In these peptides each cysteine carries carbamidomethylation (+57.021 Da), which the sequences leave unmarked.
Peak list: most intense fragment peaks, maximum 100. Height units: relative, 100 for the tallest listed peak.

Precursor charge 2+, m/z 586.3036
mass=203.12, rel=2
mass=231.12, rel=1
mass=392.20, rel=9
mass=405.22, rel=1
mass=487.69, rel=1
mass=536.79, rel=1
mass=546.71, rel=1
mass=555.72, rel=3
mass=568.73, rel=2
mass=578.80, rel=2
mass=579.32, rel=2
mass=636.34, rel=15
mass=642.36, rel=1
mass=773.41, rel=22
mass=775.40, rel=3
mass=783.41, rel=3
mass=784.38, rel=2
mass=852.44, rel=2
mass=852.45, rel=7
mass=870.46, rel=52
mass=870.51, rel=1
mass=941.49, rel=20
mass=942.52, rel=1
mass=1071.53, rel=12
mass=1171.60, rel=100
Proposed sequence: VMAPHGLQYR (confidence 0.99)
Chemical formula: C52H82N16O13S
Calculated mass: 1170.5968 Da
Matched intensity: 80%
Bonds covered: 5 of 9
Species: Caulobacter vibrioides
Interpreted peaks: {"203.12": "a2+", "231.12": "b2+", "579.32": "y4+", "636.34": "y5+", "773.41": "y6+", "870.46": "y7+", "941.49": "y8+", "1171.60": "p+"}

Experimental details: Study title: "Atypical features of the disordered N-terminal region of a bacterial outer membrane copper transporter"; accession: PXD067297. The sample analysed here came from Caulobacter vibrioides NA1000. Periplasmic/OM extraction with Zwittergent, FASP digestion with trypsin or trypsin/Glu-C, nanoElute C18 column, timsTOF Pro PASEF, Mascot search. Conditions of this sample: strain: NA1000; medium: PYE. Protease for the digest: trypsin. Mass spectrometer: timsTOF Pro.